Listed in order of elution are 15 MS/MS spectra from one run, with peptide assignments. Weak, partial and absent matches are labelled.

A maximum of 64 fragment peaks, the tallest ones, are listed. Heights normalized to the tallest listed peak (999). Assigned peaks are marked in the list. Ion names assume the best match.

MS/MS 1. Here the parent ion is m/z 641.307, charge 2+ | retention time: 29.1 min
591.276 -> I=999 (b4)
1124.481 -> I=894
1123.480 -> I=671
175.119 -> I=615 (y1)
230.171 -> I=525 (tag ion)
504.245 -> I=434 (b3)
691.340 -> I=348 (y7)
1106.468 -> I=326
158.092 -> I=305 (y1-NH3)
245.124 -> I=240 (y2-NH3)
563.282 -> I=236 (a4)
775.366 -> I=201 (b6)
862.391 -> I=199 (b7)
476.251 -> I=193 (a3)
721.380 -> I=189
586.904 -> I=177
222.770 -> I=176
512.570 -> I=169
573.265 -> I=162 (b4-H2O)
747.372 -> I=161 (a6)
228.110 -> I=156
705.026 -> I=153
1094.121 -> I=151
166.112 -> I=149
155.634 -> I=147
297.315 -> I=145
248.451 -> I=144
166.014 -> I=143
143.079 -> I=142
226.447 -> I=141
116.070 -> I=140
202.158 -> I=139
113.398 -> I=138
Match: (tmt)-GGC(cam)SPSSSASR
How sure: medium
Alternatives: n/a

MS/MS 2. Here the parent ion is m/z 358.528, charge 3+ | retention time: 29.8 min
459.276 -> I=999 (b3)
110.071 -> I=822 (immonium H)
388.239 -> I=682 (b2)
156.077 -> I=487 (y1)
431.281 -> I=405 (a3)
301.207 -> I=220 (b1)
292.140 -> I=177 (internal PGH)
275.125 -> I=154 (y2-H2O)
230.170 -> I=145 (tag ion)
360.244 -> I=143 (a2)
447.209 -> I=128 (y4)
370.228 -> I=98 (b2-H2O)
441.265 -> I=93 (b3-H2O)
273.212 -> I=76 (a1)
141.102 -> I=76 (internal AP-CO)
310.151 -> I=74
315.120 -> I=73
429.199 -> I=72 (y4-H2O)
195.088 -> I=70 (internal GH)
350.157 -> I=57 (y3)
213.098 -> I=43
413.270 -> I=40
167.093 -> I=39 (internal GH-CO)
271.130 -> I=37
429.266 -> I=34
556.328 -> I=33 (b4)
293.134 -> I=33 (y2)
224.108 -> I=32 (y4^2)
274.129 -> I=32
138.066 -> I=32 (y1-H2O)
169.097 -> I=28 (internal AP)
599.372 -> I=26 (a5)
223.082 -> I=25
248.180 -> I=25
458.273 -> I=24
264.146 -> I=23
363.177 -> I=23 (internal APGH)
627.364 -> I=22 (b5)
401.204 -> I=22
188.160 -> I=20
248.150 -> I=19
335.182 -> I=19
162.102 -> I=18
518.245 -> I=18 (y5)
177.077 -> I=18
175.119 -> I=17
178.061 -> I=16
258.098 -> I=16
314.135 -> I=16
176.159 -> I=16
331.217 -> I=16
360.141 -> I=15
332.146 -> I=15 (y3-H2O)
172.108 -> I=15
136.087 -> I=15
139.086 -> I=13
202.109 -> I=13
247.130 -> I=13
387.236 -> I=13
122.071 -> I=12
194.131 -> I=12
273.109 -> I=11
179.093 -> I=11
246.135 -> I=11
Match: (tmt)-ASAPAPGHH
How sure: high
Alternatives: n/a
Theoretical neutral mass: 1072.5617 Da | Cleavages seen: 8 of 8 | Source protein: ATP synthase F(0) complex subunit j, mitochondrial (ATP5MJ, P56378)

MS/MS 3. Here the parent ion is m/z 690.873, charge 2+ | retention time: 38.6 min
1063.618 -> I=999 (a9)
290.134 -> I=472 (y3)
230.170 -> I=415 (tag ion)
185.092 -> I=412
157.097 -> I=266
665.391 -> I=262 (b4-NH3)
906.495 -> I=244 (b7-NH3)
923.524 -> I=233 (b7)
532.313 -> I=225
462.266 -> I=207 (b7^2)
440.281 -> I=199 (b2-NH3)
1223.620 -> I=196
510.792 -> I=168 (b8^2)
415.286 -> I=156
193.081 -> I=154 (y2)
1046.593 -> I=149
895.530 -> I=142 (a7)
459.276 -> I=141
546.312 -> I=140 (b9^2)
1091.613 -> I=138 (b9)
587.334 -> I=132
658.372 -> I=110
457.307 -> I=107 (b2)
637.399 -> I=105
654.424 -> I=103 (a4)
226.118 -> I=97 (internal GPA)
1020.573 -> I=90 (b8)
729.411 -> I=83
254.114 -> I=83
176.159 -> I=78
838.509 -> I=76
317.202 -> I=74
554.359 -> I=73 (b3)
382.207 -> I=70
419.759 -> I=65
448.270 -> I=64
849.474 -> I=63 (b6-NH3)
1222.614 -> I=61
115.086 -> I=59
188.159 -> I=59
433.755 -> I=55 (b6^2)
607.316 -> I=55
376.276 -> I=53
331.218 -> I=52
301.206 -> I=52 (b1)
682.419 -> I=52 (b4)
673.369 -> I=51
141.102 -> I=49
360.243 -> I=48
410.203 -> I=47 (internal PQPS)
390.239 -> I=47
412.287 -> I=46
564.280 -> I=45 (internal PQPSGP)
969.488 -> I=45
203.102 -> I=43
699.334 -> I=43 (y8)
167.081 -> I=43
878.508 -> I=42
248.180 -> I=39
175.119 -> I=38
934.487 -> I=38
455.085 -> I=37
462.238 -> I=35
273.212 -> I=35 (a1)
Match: (tmt)-ARPQPSGPAPSS
How sure: fairly high
Alternatives: n/a
Theoretical neutral mass: 1379.7360 Da | Cleavages seen: 9 of 11 | Source protein: Non-structural maintenance of chromosomes element 3 homolog (NSMCE3, Q96MG7)

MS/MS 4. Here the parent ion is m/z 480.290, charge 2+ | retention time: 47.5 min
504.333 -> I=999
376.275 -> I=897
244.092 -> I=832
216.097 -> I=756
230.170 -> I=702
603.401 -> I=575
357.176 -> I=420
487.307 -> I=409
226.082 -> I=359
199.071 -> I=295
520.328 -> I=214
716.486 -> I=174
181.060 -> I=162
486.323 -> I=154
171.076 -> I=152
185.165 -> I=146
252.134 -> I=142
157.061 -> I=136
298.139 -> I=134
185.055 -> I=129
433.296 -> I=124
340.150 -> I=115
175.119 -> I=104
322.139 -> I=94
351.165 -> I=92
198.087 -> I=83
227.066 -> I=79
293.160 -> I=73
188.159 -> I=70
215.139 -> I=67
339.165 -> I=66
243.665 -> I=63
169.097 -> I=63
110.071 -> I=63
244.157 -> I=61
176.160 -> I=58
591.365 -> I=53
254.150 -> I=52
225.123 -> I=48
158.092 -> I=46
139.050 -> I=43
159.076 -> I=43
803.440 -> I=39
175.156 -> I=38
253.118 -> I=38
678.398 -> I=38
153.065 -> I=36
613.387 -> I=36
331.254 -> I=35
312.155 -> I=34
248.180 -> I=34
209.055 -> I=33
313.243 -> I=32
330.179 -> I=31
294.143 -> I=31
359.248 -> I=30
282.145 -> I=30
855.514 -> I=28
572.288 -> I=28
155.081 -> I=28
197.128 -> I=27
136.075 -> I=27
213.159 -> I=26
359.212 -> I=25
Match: no confident match

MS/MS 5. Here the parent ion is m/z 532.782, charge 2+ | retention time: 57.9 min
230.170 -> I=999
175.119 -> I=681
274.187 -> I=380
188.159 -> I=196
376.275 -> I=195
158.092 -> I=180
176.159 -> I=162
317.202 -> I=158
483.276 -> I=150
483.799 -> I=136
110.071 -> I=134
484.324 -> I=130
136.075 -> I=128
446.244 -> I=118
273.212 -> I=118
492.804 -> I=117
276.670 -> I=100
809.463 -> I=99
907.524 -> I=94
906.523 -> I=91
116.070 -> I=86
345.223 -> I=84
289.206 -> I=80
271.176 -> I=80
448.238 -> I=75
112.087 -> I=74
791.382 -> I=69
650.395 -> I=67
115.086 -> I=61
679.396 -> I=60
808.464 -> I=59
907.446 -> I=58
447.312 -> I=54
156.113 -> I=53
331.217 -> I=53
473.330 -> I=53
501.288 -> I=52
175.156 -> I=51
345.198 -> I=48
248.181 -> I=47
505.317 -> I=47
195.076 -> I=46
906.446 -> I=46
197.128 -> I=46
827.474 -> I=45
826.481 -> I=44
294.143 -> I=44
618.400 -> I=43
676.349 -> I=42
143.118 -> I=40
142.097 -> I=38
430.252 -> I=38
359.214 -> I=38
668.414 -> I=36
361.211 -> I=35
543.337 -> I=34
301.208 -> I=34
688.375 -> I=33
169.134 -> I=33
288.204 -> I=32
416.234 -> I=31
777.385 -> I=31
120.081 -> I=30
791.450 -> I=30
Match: no confident match

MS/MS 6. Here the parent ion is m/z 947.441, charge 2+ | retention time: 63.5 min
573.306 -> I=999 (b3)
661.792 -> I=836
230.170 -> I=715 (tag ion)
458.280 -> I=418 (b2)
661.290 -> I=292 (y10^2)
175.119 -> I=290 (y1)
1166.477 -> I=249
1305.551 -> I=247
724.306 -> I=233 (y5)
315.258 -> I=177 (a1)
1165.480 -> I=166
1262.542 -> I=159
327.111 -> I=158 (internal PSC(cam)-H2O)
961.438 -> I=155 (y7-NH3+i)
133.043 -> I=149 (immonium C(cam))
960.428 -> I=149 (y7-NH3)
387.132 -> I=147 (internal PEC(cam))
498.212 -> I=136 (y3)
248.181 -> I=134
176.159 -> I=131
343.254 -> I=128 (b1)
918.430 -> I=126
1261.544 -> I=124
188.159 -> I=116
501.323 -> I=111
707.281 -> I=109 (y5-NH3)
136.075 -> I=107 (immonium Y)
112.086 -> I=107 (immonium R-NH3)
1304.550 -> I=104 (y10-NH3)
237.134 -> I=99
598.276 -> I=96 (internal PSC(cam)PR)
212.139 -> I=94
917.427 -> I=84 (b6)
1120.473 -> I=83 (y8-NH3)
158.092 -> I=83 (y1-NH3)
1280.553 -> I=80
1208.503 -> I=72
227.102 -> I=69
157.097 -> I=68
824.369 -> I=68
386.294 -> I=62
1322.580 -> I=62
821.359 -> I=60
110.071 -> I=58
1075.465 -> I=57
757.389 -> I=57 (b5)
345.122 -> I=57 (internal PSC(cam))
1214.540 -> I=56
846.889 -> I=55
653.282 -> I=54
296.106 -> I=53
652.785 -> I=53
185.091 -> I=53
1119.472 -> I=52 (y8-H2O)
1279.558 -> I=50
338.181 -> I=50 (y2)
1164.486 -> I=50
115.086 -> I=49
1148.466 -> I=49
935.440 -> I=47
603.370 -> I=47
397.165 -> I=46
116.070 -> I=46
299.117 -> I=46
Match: (tmt)-LDDPSC(cam)PRPEC(cam)YR
How sure: high
Alternatives: n/a
Theoretical neutral mass: 1892.8712 Da | Cleavages seen: 9 of 12

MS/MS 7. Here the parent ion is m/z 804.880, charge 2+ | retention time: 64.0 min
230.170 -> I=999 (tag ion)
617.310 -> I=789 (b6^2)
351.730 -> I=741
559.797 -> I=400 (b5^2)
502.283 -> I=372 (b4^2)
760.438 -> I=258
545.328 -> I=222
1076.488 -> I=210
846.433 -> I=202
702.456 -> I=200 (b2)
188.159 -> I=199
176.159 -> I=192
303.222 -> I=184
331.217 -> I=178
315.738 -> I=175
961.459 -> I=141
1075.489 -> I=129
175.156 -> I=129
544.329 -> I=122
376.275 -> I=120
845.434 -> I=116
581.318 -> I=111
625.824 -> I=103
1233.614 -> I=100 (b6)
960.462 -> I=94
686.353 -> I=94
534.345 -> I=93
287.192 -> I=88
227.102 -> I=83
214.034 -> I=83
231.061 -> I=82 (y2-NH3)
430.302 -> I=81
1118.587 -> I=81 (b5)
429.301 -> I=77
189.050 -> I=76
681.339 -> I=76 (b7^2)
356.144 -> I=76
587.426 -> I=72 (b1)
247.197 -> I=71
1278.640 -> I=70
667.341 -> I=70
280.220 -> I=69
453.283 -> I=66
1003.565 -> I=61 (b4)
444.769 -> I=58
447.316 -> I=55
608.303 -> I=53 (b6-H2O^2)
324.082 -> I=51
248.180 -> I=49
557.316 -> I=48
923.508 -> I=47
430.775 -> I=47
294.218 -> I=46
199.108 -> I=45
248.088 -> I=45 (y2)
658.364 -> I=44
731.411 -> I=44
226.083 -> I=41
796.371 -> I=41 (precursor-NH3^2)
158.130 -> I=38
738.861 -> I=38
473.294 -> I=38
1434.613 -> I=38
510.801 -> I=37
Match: (tmt)-K(tmt)DWDDDQND
How sure: medium
Alternatives: n/a

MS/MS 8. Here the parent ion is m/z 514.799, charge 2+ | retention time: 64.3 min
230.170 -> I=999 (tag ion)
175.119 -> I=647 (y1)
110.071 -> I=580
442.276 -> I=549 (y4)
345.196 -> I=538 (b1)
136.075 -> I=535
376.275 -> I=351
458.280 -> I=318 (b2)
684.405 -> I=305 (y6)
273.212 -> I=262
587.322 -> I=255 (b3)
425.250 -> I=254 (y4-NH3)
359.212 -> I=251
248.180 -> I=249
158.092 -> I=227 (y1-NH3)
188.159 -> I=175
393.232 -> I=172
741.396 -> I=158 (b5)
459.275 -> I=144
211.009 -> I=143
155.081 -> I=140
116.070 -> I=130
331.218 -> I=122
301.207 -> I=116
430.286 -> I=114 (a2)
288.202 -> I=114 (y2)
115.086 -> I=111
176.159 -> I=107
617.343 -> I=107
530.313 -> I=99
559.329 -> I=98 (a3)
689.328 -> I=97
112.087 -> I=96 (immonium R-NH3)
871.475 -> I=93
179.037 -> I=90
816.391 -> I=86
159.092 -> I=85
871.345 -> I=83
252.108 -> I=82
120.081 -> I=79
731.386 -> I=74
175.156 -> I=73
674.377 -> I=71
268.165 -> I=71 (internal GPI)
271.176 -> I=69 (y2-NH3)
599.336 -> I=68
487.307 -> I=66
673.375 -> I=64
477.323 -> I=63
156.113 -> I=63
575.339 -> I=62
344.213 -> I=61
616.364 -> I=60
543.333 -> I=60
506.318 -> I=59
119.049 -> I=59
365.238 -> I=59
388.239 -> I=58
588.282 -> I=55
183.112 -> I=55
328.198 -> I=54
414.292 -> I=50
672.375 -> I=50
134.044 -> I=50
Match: (tmt)-DLEGPIR
How sure: low
Alternatives: (tmt)-IDEPGLR [very low]

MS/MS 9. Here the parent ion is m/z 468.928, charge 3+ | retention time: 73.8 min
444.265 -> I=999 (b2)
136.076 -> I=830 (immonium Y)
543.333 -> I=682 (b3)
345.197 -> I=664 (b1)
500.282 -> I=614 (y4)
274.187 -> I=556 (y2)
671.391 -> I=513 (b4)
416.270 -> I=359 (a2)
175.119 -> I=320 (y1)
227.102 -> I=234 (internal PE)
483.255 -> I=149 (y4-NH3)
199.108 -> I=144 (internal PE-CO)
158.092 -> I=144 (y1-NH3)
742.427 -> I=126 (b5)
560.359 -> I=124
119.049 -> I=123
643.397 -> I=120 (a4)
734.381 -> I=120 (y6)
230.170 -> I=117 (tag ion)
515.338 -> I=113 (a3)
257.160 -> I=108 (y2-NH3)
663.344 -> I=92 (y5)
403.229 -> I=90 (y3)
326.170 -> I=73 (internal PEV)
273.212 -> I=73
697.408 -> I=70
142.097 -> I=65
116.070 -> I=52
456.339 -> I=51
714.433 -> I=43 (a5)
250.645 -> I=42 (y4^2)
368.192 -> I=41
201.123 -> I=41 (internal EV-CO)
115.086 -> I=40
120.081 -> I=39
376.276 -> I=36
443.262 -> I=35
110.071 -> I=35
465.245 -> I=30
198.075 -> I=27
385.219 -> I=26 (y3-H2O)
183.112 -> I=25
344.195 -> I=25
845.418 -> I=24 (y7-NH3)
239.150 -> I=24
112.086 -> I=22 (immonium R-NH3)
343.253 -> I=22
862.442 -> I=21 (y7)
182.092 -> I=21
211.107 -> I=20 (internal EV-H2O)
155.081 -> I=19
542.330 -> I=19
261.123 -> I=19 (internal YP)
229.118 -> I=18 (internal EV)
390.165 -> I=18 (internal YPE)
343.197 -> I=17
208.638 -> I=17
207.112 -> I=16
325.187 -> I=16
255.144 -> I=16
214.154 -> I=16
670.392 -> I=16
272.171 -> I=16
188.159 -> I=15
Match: (tmt)-DVVQAYPEVR
How sure: high
Alternatives: n/a
Theoretical neutral mass: 1403.7612 Da | Cleavages seen: 9 of 9 | Source protein: ATP-dependent RNA helicase A (DHX9, Q08211)

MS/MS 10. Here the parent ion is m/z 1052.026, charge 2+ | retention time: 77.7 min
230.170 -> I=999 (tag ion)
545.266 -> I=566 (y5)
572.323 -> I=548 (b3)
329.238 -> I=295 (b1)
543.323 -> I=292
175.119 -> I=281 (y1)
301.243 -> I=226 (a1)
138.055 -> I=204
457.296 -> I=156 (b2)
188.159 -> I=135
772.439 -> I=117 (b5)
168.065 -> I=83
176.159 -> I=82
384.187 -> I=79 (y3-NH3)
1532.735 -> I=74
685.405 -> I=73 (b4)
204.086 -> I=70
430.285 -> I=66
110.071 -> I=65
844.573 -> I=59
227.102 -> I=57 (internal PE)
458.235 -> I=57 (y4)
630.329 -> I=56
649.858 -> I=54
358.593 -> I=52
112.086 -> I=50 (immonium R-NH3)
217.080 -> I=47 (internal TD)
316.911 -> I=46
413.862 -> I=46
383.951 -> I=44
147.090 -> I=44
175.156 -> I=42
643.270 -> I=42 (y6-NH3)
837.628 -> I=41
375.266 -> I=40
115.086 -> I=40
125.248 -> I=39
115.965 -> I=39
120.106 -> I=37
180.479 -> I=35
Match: (tmt)-VQDLSAGGQGSLTDSGPER
How sure: fairly high
Alternatives: n/a
Theoretical neutral mass: 2102.0443 Da | Cleavages seen: 8 of 18 | Source protein: Alpha-taxilin (TXLNA, P40222)

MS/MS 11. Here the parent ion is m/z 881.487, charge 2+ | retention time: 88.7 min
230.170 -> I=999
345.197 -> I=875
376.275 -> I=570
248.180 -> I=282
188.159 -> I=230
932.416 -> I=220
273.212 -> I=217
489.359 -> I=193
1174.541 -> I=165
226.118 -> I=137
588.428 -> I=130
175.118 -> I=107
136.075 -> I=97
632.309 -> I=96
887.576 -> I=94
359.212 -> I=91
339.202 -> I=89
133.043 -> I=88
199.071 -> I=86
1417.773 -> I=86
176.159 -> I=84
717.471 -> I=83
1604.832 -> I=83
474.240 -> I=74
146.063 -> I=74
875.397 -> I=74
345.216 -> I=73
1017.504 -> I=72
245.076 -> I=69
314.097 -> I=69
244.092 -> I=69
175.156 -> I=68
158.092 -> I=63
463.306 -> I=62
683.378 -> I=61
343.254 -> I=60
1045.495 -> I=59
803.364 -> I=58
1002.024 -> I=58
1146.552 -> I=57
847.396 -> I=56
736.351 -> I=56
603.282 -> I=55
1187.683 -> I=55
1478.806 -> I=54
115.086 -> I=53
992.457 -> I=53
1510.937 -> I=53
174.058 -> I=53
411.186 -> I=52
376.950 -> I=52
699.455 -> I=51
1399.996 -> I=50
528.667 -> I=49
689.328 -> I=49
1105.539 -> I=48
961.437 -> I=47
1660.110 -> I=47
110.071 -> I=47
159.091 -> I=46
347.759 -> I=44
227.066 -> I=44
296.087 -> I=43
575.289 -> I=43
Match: unknown

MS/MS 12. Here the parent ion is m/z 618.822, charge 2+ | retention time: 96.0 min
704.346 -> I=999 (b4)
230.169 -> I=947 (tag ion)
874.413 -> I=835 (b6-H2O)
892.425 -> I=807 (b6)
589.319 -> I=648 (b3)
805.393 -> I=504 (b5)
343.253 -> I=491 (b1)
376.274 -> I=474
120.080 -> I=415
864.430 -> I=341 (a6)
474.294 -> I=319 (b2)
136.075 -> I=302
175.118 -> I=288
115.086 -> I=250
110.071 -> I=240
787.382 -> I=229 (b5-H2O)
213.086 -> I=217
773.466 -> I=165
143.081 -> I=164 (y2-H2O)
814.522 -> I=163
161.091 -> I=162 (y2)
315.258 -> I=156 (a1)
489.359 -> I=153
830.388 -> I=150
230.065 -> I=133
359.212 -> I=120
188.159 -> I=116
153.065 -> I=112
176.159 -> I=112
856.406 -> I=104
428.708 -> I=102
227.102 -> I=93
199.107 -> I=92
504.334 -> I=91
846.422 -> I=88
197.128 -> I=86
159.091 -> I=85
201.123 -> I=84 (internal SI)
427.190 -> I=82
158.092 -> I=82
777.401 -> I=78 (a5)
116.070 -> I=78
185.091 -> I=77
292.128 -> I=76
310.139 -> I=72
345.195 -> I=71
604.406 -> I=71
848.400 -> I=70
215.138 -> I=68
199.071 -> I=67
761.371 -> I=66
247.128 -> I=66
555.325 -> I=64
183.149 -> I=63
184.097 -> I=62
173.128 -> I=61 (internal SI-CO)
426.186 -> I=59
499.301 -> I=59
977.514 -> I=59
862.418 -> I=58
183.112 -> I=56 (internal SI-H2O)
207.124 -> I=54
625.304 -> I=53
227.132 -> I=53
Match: (tmt)-LMDDTSIAAA
How sure: fairly high
Alternatives: n/a
Theoretical neutral mass: 1235.6270 Da | Cleavages seen: 7 of 9 | Source protein: Trafficking protein particle complex subunit 11 (TRAPPC11, Q7Z392)

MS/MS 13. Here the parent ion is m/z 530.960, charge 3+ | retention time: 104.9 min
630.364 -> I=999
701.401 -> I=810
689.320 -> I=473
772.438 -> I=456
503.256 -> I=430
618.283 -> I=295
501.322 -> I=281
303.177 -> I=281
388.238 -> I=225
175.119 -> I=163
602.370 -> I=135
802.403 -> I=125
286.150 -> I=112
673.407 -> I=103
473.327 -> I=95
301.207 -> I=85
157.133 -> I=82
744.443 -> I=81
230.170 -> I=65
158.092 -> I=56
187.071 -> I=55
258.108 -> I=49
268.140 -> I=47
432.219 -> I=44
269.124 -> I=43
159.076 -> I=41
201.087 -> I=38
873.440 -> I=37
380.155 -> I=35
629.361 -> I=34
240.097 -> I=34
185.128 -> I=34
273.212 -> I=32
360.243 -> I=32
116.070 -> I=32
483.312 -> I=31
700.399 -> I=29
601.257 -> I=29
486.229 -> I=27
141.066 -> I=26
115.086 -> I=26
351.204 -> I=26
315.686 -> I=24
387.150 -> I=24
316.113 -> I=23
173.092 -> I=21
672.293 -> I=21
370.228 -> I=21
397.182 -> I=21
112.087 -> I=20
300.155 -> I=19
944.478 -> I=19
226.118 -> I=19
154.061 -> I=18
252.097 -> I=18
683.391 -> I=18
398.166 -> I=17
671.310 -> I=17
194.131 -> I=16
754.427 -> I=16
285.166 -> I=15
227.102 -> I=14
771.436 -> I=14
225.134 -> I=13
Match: unidentified

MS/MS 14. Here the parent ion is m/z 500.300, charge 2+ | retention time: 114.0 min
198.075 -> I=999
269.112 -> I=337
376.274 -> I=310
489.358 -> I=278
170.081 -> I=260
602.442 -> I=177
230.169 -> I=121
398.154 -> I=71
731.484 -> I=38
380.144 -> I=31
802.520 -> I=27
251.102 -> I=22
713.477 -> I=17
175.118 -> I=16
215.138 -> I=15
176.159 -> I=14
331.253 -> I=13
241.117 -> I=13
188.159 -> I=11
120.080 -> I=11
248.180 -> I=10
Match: no reliable match

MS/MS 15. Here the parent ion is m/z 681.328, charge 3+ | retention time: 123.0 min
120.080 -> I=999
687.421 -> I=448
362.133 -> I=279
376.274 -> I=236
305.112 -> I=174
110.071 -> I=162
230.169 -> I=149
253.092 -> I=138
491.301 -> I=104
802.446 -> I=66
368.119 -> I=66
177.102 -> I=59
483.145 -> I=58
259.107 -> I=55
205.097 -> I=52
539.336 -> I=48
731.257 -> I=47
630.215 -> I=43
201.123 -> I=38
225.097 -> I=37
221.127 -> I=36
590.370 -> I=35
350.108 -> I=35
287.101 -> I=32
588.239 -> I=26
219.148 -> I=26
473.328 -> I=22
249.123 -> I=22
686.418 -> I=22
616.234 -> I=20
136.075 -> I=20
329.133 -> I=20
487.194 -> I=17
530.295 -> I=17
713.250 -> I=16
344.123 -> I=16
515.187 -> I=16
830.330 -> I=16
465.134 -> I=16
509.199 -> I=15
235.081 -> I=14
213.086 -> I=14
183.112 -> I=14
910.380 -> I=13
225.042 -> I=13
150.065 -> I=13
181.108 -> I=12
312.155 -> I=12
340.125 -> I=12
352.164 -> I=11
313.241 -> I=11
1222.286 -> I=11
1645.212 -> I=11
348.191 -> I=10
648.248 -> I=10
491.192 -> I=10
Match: unidentified

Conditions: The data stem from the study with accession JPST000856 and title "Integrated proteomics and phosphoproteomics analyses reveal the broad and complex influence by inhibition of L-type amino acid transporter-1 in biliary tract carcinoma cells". The sample was taken from Homo sapiens. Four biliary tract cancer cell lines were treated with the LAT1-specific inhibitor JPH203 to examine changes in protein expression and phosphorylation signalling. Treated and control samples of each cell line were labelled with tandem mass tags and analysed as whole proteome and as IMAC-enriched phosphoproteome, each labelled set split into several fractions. Sample conditions: strain: KKU-213; material: biliary tract cancer cells; extract: whole proteome. The proteins were cleaved with trypsin. What were the spectra measured on? Q Exactive.